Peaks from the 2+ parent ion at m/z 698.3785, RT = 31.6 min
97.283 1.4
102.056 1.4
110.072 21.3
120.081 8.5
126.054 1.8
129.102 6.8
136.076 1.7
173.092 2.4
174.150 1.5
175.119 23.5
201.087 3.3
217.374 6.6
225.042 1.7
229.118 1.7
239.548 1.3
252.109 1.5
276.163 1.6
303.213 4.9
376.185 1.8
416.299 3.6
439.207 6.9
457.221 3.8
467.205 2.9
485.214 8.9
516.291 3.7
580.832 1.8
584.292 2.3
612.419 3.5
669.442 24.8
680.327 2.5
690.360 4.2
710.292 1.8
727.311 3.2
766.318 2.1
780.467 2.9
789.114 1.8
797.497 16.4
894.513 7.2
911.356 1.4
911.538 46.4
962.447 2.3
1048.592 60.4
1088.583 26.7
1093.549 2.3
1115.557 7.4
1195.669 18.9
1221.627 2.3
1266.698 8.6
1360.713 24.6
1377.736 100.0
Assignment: EAFHNQGPVIKR
Confidence: 0.99
Formula: C62H98N20O17
Calculated mass: 1394.7419 Da
Precursor error: +0.4 ppm
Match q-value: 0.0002
Source protein: Small ribosomal subunit protein uS7m (MRPS7, Q9Y2R9)
Organism: Homo sapiens
Order taken from the database: P8-V9
Identified fragments: a1 102.056, imm. H 110.072, imm. F 120.081, a2 173.092, y1 175.119, b2 201.087, int HN 252.109, y2 303.213, y3 416.299, a4 457.221, b4-H2O 467.205, b4 485.214, y9-NH3²⁺ 516.291, y5 612.419, y6 669.442, b6-NH3 710.292, b6 727.311, b7-H2O 766.318, y7-NH3 780.467, y7 797.497, y8-NH3 894.513, y8 911.538, b9-H2O 962.447, y9 1048.592, b10 1093.549, y10 1195.669, b11 1221.627, y11 1266.698

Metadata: Sample origin: Homo sapiens. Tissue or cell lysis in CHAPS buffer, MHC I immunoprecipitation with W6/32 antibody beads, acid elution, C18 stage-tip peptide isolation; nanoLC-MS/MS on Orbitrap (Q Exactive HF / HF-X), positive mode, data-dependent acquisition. Conditions of this sample: extract: MHC class I immunoprecipitated peptides. A protease was not used on the sample before the peptides were measured.